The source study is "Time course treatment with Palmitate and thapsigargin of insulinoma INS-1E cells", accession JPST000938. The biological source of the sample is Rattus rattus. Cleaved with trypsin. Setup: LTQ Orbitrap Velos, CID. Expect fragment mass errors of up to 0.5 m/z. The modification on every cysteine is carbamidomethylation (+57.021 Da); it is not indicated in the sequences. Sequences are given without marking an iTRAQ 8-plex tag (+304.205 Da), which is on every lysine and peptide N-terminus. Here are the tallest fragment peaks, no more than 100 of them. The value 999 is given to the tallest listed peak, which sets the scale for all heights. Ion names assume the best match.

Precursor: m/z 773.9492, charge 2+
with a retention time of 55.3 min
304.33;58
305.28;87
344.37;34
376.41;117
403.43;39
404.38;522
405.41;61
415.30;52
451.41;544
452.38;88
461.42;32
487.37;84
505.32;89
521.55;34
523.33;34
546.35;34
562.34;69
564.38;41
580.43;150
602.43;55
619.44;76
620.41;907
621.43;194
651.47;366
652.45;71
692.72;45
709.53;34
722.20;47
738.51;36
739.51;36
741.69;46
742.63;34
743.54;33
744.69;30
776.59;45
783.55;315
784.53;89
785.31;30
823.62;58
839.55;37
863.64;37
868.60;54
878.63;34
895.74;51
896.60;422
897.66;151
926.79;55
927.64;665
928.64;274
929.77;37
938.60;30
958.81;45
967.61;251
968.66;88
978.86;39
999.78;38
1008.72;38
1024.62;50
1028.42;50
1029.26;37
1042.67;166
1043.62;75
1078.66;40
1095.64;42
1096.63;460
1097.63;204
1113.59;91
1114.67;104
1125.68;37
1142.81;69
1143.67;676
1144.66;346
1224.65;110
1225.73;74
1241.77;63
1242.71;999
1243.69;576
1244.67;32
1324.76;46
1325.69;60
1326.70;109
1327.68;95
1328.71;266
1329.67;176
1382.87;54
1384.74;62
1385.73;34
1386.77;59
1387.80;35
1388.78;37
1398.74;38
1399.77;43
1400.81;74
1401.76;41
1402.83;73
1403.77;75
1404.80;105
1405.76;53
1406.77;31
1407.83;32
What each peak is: 376.41 = a1, 404.38 = b1, 405.41 = b1 isotope, 451.41 = y1, 452.38 = y1 isotope, 487.37 = b2-H2O, 505.32 = b2, 580.43 = y2, 602.43 = b3-H2O, 620.41 = b3, 621.43 = b3 isotope, 651.47 = y3, 652.45 = y3 isotope, 783.55 = b4, 784.53 = b4 isotope, 868.60 = a5, 878.63 = b5-H2O, 896.60 = b5, 897.66 = b5 isotope, 927.64 = y5, 928.64 = y5 isotope, 967.61 = b6, 968.66 = b6 isotope, 1024.62 = y6-H2O, 1042.67 = y6, 1043.62 = y6 isotope, 1078.66 = b7-H2O, 1096.63 = b7, 1097.63 = b7 isotope, 1125.68 = y7-H2O, 1143.67 = y7, 1144.66 = y7 isotope
Matches:
1) VTDYIAEK, probability 99%
Chemical formula: C56[13C]14H115N15[15N]2O21 | Theoretical neutral mass: 1545.8864 Da | Precursor mass error: -1.6 ppm | Intensity explained: 59% | Bond coverage: 7 of 7 | Protein: Exocyst complex component 7 (Exoc7, O54922) | Residues: 544-551